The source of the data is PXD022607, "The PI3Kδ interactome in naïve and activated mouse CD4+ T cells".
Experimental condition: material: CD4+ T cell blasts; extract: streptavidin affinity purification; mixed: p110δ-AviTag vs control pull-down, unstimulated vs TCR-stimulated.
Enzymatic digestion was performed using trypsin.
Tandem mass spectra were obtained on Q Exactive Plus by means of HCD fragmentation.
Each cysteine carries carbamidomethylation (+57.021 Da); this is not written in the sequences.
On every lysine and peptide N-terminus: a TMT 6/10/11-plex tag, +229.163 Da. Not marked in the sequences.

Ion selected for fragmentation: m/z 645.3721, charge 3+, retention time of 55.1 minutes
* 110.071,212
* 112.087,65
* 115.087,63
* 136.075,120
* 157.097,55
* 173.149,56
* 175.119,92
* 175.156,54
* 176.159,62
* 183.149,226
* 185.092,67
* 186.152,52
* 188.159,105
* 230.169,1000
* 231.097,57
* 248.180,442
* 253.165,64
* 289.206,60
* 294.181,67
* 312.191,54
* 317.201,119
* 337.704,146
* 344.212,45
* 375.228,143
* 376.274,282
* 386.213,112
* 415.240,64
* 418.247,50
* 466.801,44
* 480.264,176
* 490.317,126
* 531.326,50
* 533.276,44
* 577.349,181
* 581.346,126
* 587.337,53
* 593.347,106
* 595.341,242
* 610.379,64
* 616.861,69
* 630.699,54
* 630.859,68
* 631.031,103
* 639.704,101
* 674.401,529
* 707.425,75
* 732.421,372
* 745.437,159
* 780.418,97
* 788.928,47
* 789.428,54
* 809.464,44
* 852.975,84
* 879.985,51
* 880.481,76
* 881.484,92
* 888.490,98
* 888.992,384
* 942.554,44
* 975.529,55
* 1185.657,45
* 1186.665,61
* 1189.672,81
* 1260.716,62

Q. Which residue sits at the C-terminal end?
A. Lysine, K.

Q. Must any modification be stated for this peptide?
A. Negative.

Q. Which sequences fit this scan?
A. {"SYLRPITEAPSNK": "99%"}

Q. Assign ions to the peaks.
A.
112.087 immonium R-17
136.075 immonium Y
157.097 internal PS-28
185.092 internal PS
230.169 tag ion
231.097 internal TE
289.206 a1
294.181 internal PIT-18
312.191 internal PIT
317.201 b1
337.704 y4^2+
375.228 b4^2+
376.274 y1
415.240 b5-17^2+
480.264 b2
490.317 y2
577.349 y3
593.347 b3
595.341 b8^2+
630.859 b9^2+
674.401 y4
732.421 b4-17
745.437 y5
809.464 y12^2+
942.554 b6-17
975.529 y7
1185.657 y9
1186.665 y9 13C
1189.672 b8
1260.716 b9

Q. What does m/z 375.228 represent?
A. The m/z 375.228 peak is b4^2+, meaning the first 4 residues (SYLR), charge 2+.

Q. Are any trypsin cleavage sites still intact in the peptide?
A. No, none.

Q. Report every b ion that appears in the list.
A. b1, b2, b3, b4, b8 and b9.